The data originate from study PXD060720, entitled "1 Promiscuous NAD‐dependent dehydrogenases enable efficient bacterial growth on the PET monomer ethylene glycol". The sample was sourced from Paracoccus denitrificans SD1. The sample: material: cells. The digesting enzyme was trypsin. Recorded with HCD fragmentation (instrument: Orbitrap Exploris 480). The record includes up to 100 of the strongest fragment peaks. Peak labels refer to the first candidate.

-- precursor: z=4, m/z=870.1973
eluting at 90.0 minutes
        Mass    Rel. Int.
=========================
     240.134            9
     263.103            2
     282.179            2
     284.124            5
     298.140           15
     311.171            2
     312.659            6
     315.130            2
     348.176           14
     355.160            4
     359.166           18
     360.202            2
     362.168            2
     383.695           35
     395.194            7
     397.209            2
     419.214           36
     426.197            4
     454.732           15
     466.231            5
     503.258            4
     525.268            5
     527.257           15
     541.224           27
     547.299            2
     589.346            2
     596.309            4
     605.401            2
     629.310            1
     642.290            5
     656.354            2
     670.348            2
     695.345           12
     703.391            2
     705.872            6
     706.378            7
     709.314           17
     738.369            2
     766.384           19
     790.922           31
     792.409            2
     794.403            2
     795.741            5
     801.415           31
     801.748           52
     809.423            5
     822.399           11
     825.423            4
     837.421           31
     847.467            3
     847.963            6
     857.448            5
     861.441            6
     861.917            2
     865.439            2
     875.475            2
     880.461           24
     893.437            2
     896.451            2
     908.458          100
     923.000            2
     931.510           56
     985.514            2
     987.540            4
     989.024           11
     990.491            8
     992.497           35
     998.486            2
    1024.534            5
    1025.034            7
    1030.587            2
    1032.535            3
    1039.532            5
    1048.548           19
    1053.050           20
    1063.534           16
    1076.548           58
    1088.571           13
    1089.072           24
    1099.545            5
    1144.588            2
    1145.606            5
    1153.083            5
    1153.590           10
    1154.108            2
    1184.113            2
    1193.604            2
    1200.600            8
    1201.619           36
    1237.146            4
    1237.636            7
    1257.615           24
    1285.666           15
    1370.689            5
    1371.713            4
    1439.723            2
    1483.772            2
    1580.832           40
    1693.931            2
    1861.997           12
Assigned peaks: b10 = 908.46 | b12 = 1076.55 | y17(2+) = 931.51 | y23(3+)+i = 801.75 | y14 = 1580.83 | b9(2+) = 419.21 | y23(2+) = 1201.62 | y8 = 992.50 | b8(2+) = 383.70 | b9 = 837.42 | y23(3+) = 801.42 | y14(2+) = 790.92 | internal PEAGAD = 541.22 | y11 = 1257.62 | a10 = 880.46 | y21(2+)+i = 1089.07 | y20(2+) = 1053.05 | b8 = 766.38 | a12 = 1048.55 | b3 = 359.17 | y9 = 1063.53 | internal APE = 298.14 | b10(2+) = 454.73 | b5 = 527.26 | y25(2+) = 1285.67 | b7(2+) = 348.18 | y21(2+) = 1088.57 | b7 = 695.35 | y17 = 1862.00 | y18(2+) = 989.02 | y22(2+)+i = 1153.59 | internal APA = 240.13 | y10 = 1200.60 | internal PAPE = 395.19 | y19(2+)+i = 1025.03 | b6(2+) = 312.66 | y15(2+)+i = 847.96 | y12 = 1370.69 | internal DPA = 284.12 | y25(3+) = 857.45 | internal PAPEA = 466.23 | a9 = 809.42 | y22(2+) = 1153.08 | y19(2+) = 1024.53 | b11(2+) = 503.26 | internal PEAGA = 426.20 | internal PEAG = 355.16 | y24(2+) = 1237.15 | y15(2+) = 847.47 | internal AGAD = 315.13 | y17-17(2+) = 923.00 | y15 = 1693.93 | internal PAL = 282.18 | internal PALPLI = 605.40 | y22-17(2+) = 1144.59 | y13 = 1483.77 | internal DPAL = 397.21 | internal APAA = 311.17 | internal PLIGHA = 589.35 | y11(2+) = 629.31
Peptide call: RSDPAPAAAAPAPEAGADPALPLIGHAPSMQNLFR (99%)
Mods: none | Monoisotopic mass: 3476.7623 Da | Precursor error: -0.6 ppm | Intensity explained: 87% | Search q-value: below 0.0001 | Protein: DNA-binding transcriptional regulator NtrC (Pden_4129, A1B9J9) | Location: 124-158 | Measured neutral mass: 3476.760 Da